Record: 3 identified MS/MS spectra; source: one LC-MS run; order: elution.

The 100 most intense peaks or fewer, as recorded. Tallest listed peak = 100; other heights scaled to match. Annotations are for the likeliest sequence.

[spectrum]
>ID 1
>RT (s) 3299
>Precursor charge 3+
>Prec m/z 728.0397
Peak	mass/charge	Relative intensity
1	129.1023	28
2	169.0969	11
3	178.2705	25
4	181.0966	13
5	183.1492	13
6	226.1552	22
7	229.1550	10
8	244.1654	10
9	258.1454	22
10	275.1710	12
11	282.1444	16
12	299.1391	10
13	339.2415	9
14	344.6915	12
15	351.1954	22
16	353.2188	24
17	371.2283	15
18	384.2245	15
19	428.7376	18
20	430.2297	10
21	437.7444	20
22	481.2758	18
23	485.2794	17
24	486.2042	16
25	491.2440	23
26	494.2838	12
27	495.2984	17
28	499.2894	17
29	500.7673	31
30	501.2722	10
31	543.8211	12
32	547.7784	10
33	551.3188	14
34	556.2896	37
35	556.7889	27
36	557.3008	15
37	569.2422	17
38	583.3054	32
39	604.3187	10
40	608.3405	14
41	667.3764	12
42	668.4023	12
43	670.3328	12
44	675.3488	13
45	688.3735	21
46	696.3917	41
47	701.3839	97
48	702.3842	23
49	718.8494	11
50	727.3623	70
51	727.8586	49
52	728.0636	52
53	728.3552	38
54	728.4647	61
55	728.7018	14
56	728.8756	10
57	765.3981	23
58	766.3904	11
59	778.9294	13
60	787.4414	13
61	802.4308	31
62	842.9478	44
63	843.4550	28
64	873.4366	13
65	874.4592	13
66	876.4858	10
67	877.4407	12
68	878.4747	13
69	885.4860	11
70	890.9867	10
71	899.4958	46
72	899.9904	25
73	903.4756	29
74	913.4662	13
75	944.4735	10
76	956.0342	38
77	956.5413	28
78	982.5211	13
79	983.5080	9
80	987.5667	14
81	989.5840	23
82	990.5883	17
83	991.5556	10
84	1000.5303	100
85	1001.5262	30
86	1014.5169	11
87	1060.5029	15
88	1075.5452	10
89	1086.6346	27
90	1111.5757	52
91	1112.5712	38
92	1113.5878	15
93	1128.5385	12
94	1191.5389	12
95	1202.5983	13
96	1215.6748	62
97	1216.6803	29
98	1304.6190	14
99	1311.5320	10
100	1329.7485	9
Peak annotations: 765.3981: y6+, 878.4747: y7+, 991.5556: y8+, 1060.5029: b10+, 1191.5389: b11+, 1304.6190: b12+
Peptide call: ITFRPDSADGMLLYNGQKR
How sure: 90%
Apparently also in the isolation window: KPLPDHVSIVEPKDEILPTTPISEQK (4+, m/z 728.40): 226.1552: b2+, 275.1710: y2+, 491.2440: y4+, 551.3188: b5+, 688.3735: b6+, 787.4414: b7+, 802.4308: y7+, 903.4756: y8+, 1000.5303: y9+

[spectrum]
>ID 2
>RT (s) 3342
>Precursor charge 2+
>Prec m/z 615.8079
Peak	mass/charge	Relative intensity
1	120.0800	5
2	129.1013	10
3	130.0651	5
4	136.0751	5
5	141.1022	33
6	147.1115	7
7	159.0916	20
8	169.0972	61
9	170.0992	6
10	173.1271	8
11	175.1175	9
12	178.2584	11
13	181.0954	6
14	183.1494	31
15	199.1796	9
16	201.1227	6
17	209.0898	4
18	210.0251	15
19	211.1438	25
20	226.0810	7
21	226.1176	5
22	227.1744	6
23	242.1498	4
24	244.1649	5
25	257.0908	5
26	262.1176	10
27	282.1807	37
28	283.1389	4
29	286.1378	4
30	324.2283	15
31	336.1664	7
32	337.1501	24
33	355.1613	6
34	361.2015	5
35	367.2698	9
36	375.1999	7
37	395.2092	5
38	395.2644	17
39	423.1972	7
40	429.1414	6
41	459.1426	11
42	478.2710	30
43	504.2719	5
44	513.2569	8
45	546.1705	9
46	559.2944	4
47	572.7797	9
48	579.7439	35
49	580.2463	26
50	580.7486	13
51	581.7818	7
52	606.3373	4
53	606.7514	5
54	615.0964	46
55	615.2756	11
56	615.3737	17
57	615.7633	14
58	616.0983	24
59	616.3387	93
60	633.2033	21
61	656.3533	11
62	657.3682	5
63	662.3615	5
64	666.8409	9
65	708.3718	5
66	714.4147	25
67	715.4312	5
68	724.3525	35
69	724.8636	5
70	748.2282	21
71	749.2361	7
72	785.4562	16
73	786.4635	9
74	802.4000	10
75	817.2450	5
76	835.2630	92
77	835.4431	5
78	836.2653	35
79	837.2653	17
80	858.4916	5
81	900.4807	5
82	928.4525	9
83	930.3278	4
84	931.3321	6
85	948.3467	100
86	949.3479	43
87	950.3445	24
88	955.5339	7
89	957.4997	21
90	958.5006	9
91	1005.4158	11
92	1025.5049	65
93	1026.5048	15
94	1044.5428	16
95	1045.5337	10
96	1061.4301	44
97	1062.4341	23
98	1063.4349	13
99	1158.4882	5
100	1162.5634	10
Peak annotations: 175.1175: y1+, 714.4147: y6+, 785.4562: y7+, 900.4807: y8+, 957.4997: y9+, 1044.5428: y10+, 159.0916: immonium W, 786.4635: y7+ M+1, 958.5006: y9+ M+1
Peptide call: WSGDAPSELLR
How sure: 90%

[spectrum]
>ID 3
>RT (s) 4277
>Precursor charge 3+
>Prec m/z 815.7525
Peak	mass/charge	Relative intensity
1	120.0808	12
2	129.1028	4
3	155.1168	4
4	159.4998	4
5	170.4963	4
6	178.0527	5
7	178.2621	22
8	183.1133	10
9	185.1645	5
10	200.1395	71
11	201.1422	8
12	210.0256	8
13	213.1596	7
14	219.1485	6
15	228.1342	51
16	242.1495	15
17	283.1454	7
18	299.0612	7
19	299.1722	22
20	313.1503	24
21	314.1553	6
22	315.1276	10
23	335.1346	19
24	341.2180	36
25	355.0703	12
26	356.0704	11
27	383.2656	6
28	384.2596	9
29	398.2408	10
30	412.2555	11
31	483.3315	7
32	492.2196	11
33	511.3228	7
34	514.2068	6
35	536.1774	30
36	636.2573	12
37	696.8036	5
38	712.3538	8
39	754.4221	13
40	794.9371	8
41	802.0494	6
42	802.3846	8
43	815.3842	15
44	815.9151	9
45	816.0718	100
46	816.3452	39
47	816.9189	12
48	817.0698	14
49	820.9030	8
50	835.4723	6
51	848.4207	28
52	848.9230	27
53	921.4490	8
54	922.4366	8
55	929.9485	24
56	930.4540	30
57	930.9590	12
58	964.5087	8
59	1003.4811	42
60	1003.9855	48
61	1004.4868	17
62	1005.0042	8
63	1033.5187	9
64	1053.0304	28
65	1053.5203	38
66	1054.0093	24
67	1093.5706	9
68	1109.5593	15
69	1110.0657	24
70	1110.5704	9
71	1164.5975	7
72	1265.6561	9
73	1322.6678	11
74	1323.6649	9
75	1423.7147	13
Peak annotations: 835.4723: y7+, 964.5087: y8+, 1093.5706: y9+, 1164.5975: y10+, 1265.6561: y11+, 1322.6678: y12+, 1423.7147: y13+, 712.3538: y13++, 848.4207: y16++, 929.9485: y17++, 1003.4811: y18++, 1109.5593: y20++, 228.1342: b2+, 341.2180: b3+, 129.1028: y1-H2O+, 200.1395: a2+, 185.1645: int. IV-CO, 213.1596: int. IV, 120.0808: immonium F, 201.1422: a2+ M+1, 848.9230: y16++ M+1, 930.4540: y17++ M+1, 930.9590: y17++ M+2, 1003.9855: y18++ M+1, 1004.4868: y18++ M+2, 1110.0657: y20++ M+1, 1110.5704: y20++ M+2, 1323.6649: y12+ M+1
Peptide call: NIIVFYGSQTGTAEEFANRLSK
How sure: 99%

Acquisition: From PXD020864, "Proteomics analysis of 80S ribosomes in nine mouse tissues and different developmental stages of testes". The biological source of the sample is Mus musculus. Conditions of this sample: material: kidney; time: adult; extract: 80S ribosome (monosome) proteins. Proteins were subjected to digestion with trypsin. MS2 spectra: HCD, acquired on Orbitrap Fusion Lumos.